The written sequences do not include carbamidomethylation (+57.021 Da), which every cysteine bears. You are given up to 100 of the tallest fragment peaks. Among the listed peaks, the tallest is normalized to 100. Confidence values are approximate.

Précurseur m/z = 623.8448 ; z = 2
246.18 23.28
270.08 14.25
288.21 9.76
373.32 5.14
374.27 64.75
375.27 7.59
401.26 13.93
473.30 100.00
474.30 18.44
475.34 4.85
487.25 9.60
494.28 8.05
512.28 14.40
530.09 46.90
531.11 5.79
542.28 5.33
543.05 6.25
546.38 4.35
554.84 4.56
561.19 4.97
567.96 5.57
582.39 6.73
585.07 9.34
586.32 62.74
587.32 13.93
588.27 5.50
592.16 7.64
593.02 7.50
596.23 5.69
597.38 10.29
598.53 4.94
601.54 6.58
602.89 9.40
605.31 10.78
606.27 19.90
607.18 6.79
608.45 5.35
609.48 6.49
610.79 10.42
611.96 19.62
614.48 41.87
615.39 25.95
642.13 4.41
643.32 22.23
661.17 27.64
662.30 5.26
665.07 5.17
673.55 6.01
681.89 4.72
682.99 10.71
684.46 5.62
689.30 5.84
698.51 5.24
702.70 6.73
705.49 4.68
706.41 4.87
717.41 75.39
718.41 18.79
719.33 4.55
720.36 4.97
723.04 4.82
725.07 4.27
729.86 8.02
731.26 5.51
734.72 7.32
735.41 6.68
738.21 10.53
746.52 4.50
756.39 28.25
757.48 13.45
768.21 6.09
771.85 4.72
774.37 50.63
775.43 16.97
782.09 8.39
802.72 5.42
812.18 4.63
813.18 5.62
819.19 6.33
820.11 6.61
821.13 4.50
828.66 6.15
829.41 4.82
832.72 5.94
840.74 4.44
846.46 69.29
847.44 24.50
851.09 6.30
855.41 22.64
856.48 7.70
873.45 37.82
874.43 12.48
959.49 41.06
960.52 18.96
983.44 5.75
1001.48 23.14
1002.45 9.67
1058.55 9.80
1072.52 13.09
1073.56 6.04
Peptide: TSVLEMIVQAR, 99%
Theoretical neutral mass: 1245.6751 Da | Mass error: -0.0 ppm | Cleavages seen: 9 of 10 | Measured neutral mass: 1245.675 Da
Matched peaks:
| m/z | ion |
|---|---|
| 246.18 | y2 |
| 270.08 | b3-18 |
| 288.21 | b3 |
| 374.27 | y3 |
| 375.27 | y3 isotope |
| 401.26 | b4 |
| 473.30 | y4 |
| 474.30 | y4 isotope |
| 512.28 | b5-18 |
| 530.09 | y9^2+ or b5 |
| 586.32 | y5 |
| 587.32 | y5 isotope |
| 614.48 | p-18^2+ |
| 643.32 | b6-18 |
| 661.17 | b6 |
| 662.30 | b6 isotope |
| 717.41 | y6 |
| 718.41 | y6 isotope |
| 756.39 | b7-18 |
| 757.48 | b7-18 isotope |
| 774.37 | b7 |
| 775.43 | b7 isotope |
| 829.41 | y7-17 |
| 846.46 | y7 |
| 847.44 | y7 isotope |
| 855.41 | b8-18 |
| 856.48 | b8-18 isotope |
| 873.45 | b8 |
| 874.43 | b8 isotope |
| 959.49 | y8 |
| 960.52 | y8 isotope |
| 983.44 | b9-18 |
| 1001.48 | b9 |
| 1002.45 | b9 isotope |
| 1058.55 | y9 |
| 1072.52 | b10 |
| 1073.56 | b10 isotope |

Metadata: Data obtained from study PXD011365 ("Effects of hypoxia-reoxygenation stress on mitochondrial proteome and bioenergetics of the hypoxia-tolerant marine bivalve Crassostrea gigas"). This one is from Magallana gigas. The study asks how hypoxia-reoxygenation stress changes mitochondrial function and the mitochondrial proteome and phosphoproteome of the hypoxia-tolerant Pacific oyster. Gill mitochondria from oysters exposed to normoxia (control), 24 h hypoxia, or hypoxia followed by 1 h reoxygenation were analysed. Total mitochondrial proteome (n=3 per condition) and phosphoprotein-enriched fractions (n=5 per condition) were measured. The sample: material: gill mitochondria; extract: phosphoprotein-enriched mitochondrial proteins. The proteins had been digested by trypsin. Fragment m/z values are accurate only to about 0.5.